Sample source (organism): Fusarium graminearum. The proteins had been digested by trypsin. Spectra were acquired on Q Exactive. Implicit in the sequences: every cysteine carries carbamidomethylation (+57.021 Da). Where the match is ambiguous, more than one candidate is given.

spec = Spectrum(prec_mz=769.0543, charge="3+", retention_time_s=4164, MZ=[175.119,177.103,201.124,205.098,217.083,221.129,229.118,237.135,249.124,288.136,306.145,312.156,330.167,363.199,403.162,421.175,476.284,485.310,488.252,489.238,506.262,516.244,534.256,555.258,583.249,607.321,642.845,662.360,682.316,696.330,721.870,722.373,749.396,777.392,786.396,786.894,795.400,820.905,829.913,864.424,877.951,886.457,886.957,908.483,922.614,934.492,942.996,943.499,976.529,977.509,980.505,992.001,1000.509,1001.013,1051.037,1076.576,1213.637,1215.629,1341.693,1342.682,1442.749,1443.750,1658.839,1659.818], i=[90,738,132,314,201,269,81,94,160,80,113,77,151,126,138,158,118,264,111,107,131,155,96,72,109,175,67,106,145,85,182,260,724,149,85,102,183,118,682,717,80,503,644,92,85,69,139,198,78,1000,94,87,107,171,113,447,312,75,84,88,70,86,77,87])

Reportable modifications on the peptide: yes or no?
Yes. To be listed: deamidation on N15.

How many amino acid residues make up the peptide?
Its length is 21 residues.

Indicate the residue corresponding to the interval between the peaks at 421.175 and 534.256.
Between the peaks lies a gap of 113.081, matching leucine or isoleucine (L/I), for which the residue mass is 113.084.

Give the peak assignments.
[(175.119, "y1"), (177.103, "a2"), (201.124, "internal-LS"), (205.098, "b2"), (217.083, "internal-TD"), (221.129, "internal-FT-CO"), (229.118, "internal-DL"), (237.135, "internal-HV"), (249.124, "internal-FT"), (288.136, "b3-H2O"), (306.145, "b3"), (312.156, "internal-TDL-H2O"), (330.167, "internal-TDL"), (363.199, "y3"), (403.162, "b4-H2O"), (421.175, "b4"), (476.284, "y4"), (488.252, "internal-WLST"), (506.262, "a5"), (516.244, "b5-H2O"), (534.256, "b5"), (607.321, "y10^2+"), (642.845, "y11^2+"), (662.360, "y5"), (721.870, "y13^2+"), (722.373, "y13^2+ isotope"), (749.396, "y6"), (777.392, "y14-H2O^2+"), (786.396, "y14^2+"), (786.894, "y14^2+ isotope"), (820.905, "y15-H2O^2+"), (829.913, "y15^2+"), (864.424, "y7"), (886.457, "y16^2+"), (886.957, "y16^2+ isotope"), (934.492, "y17-NH3^2+"), (942.996, "y17^2+"), (943.499, "y17^2+ isotope"), (977.509, "y8"), (992.001, "y18-NH3^2+"), (1000.509, "y18^2+"), (1001.013, "y18^2+ isotope"), (1051.037, "y19^2+"), (1076.576, "y9"), (1213.637, "y10"), (1341.693, "y12"), (1442.749, "y13"), (1443.750, "y13 isotope")]

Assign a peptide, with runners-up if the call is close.
GFTDLLSETGAHVLN(+0.98)SWLSTR
Match confidence: 99%

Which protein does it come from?
Elongation factor 1-beta (FUG_LOCUS257877, A0A2H3FTD3, Gibberella zeae), residues 2 to 22.